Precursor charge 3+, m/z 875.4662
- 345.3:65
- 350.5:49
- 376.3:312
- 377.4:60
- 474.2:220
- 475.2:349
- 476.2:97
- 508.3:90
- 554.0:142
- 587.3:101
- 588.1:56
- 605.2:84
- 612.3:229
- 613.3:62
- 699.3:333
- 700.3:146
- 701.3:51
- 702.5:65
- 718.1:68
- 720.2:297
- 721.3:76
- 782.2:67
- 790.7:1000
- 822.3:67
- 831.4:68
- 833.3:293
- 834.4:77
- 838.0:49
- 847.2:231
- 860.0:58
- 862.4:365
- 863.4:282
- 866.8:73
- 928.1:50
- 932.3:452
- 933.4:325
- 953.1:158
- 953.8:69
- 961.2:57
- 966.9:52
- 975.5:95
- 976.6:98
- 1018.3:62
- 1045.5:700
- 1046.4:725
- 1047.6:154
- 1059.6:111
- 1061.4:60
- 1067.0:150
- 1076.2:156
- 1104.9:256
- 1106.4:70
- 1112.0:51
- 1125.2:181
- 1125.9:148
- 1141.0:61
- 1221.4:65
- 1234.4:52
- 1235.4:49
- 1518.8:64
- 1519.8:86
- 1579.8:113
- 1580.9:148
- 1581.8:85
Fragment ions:
y1: 376.3
y1 isotope: 377.4
y2: 475.2
y2 isotope: 476.2
b2: 508.3
y7++: 554.0
b3: 605.2
y3: 612.3
y3 isotope: 613.3
y4: 699.3
y4 isotope: 700.3
b10++: 702.5
b4: 720.2
b4 isotope: 721.3
y11++: 790.7
b5: 833.3
b5 isotope: 834.4
y12++: 847.2
y5: 862.4
b6: 932.3
b6 isotope: 933.4
y14++: 953.1
y6: 975.5
b7: 1045.5
b16-NH3++ or b16-H2O++: 1067.0
y7: 1106.4
b17++: 1125.2
y8: 1221.4
b11: 1518.8
y11: 1579.8
Assignment: [+229.1629]-DYPDLVLPNFDMLYSHVK[+229.1629]
Chance of being right: 0.99
PTMs: a TMT 6/10/11-plex tag on the N-terminus and a TMT 6/10/11-plex tag on K18; Formula: C117[13C]8H188N24[15N]2O33S; Monoisotopic mass: 2623.3762 Da; Matched intensity: 64%; Protein match: Exportin-5 (Xpo5, Q924C1); Organism: Mus musculus; Precursor neutral mass: 2623.377 Da; Residues whose order the peaks leave open: D1-Y2, P8-F10

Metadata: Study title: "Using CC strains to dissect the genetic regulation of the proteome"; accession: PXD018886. Sample origin: Mus musculus. Conditions of this sample: material: liver; strain: Collaborative Cross inbred strains (mixed); mixed: 10 Collaborative Cross mice of both sexes plus pooled reference channel. Protease used: trypsin. MS instrument: Orbitrap Fusion Lumos | fragmentation: CID. The fragment scans are low resolution (about ±0.5 m/z).